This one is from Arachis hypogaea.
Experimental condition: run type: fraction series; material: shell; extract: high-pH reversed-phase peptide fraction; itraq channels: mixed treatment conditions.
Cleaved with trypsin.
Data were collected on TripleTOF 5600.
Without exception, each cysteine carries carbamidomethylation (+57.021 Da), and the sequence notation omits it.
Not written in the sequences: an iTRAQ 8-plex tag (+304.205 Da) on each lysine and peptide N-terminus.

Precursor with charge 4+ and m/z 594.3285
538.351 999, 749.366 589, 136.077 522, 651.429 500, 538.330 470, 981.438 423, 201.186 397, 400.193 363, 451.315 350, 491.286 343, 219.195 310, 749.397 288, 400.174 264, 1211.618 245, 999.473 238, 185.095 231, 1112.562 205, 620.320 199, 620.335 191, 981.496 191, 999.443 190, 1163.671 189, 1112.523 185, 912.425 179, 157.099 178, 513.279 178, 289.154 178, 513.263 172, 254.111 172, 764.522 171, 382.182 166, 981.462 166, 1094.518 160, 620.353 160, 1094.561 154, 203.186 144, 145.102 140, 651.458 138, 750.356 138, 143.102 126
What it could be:
1. WEEYSLVPSSQIISK [secure]
Mods: only the fixed ones
Calculated monoisotopic mass: 2373.3041 Da
Precursor error: -8.1 ppm
Backbone bonds with an ion: 11 of 14
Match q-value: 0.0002
Residues whose order the peaks leave open: P8-Q11
Assignments: {"538.351": "y2", "749.366": "b3", "136.077": "immonium Y", "651.429": "y3", "451.315": "y1", "491.286": "b1", "1211.618": "b7", "999.473": "b5", "1112.562": "b6", "620.335": "b2", "1163.671": "y8", "912.425": "b4", "513.263": "internal-PSSQI", "764.522": "y4", "981.462": "b5-H2O", "1094.561": "b6-H2O"}